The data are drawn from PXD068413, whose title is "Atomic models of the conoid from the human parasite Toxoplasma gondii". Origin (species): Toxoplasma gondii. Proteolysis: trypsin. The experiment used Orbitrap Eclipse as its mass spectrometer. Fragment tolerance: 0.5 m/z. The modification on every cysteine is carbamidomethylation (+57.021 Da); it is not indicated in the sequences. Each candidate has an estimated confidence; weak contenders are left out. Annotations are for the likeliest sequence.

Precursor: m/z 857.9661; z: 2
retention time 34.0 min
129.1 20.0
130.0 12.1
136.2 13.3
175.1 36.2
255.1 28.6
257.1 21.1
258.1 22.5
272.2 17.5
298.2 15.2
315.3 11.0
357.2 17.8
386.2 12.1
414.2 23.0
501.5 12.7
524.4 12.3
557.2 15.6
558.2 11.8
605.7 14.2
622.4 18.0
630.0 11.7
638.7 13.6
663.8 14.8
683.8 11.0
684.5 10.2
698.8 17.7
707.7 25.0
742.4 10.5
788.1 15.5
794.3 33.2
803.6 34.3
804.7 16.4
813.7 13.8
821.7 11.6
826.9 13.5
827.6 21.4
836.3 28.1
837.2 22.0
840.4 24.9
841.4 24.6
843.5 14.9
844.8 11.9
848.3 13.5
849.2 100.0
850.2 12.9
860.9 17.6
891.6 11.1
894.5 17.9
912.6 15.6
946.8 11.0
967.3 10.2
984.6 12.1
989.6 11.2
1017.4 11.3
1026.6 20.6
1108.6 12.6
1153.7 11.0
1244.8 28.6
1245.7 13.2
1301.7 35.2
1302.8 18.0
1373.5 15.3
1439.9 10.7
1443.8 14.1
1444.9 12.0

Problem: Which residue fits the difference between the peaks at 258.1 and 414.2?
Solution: The interval measures 156.1 and matches arginine (R), residue mass 156.1.

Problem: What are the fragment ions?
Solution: [(175.1, "y1 +R"), (272.2, "y2 +P"), (803.6, "y7"), (989.6, "y9 +SV"), (1244.8, "y12 +PAS"), (1301.7, "y13 +G"), (258.1, "b3 +VGT"), (414.2, "b4 +R"), (912.6, "b10"), (1108.6, "b12 +PV"), (1443.8, "b15 +TYA"), (255.1, "y2-NH3"), (622.4, "b7-NH3"), (894.5, "b10-H2O"), (129.1, "a2"), (386.2, "a4"), (849.2, "precursor-H2O++"), (136.2, "imm(Y)"), (804.7, "y7 isotope"), (1245.7, "y12 isotope"), (1302.8, "y13 isotope"), (1444.9, "b15 isotope")]

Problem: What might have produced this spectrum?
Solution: VGTRGPASSVPVTYAPR (confidence 99%)

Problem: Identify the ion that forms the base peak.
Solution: Peak at m/z 849.2, assigned precursor-H2O++: the whole peptide after loss of water.